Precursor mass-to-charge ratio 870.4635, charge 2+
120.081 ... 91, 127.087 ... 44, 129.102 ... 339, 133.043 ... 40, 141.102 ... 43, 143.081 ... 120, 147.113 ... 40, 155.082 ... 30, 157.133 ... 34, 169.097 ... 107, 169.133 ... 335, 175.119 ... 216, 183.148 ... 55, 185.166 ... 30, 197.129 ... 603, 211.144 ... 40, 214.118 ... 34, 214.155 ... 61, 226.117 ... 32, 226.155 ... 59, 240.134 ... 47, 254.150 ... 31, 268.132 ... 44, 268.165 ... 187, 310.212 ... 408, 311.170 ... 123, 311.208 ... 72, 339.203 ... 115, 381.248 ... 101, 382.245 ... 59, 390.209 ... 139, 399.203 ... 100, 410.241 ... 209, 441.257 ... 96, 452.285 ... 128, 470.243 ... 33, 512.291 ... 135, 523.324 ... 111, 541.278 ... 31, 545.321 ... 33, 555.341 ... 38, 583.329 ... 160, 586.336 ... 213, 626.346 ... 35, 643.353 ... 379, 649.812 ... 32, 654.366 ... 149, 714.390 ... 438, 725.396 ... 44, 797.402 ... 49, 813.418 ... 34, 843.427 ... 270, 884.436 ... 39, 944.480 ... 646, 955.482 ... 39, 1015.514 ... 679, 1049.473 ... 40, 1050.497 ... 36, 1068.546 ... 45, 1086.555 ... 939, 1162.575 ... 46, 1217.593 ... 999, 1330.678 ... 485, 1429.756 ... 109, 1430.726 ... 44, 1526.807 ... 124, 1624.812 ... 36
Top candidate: AAAPVIMAATEAGPVGGTR
Conf.: 0.99
Other candidates: none close
Error: +5.1 ppm
Explained intensity: 83%
Bond coverage: 14 of 18
Precursor neutral mass: 1738.912 Da
Order not shown by the fragments: P14-V15, G16-T18
Peak labels: y1 at 175.119, y4 at 390.209, y6 at 586.336, y7 at 643.353, y8 at 714.390, y9 at 843.427, y10 at 944.480, y11 at 1015.514, y12 at 1086.555, y13 at 1217.593, y14 at 1330.678, y15 at 1429.756, y16 at 1526.807, b2 at 143.081, b3 at 214.118, b4 at 311.170, b5 at 410.241, b6 at 523.324, b7 at 654.366, b8 at 725.396, y12-18 at 1068.546, a5 at 382.245, GP-28 internal at 127.087, AP-28 internal at 141.102, GP internal at 155.082, AP internal at 169.097, PV-28 internal at 169.133, PV internal at 197.129, AGP internal at 226.117, AAP internal at 240.134, GPV internal at 254.150, APV internal at 268.165, PVI internal at 310.212, AAPV internal at 339.203, APVI internal at 381.248, PVIMA internal at 512.291, PVIMAA internal at 583.329

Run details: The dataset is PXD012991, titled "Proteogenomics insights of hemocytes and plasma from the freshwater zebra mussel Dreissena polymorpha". Organism: Dreissena polymorpha. Digestion: trypsin. Data acquired on Q Exactive.